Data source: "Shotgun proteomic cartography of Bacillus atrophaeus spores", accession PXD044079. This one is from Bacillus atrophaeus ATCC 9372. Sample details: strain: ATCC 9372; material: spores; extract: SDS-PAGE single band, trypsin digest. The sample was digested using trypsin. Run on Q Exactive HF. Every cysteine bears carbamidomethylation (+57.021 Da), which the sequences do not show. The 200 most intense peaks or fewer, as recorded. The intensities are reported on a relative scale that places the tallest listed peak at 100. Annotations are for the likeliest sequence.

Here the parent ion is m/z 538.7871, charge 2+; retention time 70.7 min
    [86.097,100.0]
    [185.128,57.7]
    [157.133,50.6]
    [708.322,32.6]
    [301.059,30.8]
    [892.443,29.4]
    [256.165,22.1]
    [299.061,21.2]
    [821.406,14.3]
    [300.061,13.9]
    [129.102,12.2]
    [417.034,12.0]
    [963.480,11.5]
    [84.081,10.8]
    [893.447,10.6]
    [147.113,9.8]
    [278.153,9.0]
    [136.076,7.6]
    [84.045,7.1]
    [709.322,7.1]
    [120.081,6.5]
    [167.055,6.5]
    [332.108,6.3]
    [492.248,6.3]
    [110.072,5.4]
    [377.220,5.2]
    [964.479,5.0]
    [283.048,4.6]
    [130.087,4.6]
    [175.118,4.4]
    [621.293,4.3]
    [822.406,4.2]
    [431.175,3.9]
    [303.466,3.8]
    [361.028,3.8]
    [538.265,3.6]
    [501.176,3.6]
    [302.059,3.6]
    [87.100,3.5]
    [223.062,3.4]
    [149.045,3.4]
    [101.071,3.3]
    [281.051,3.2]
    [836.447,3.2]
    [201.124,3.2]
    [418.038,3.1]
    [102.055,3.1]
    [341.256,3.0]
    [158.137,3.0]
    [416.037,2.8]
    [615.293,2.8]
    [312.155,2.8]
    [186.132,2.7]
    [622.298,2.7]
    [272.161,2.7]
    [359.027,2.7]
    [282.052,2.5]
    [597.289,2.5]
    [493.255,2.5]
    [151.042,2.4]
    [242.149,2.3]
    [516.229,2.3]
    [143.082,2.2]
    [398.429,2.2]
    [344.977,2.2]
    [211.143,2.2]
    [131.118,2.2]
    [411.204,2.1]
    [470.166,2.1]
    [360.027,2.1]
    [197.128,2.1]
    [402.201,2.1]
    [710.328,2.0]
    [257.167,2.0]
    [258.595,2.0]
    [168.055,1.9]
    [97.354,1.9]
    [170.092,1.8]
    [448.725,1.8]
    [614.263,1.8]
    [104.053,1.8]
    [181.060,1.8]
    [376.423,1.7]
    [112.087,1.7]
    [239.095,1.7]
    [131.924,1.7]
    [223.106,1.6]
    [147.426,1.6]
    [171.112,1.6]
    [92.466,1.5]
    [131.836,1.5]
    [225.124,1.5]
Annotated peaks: 147.11: y1 | 278.15: y2 | 377.22: y3 | 492.25: y4 | 621.29: y5 | 708.32: y6 | 821.41: y7 | 411.20: y7^2 | 892.44: y8 | 963.48: y9 | 185.13: b2 | 256.17: b3 | 129.10: y1-18 | 130.09: y1-17 | 402.20: y7-18^2 | 157.13: a2 | 143.08: int AA | 201.12: int LS | 272.16: int ALS | 332.11: int SED | 431.18: int SEDV | 84.05: immonium E-18 | 84.08: immonium K-17 | 86.10: immonium L/I | 102.06: immonium E | 104.05: immonium M | 87.10: immonium L/I+i | 158.14: a2+i | 186.13: b2+i | 257.17: b3+i | 493.26: y4+i | 622.30: y5+i | 709.32: y6+i | 710.33: y6+2i | 822.41: y7+i | 893.45: y8+i | 964.48: y9+i
Possible identities: {"LAALSEDVMK": 0.99}
PTMs: none; Molecular formula: C46H81N11O16S; Theoretical neutral mass: 1075.5583 Da; Mass error: +1.2 ppm; Matched intensity: 67%; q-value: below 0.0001; Source protein: Phosphoglucomutase (BATR1942_02255, A0ABN3Z9K5); Position in protein: 561-570; Neutral mass: 1075.560 Da; Stretches of unproven order: none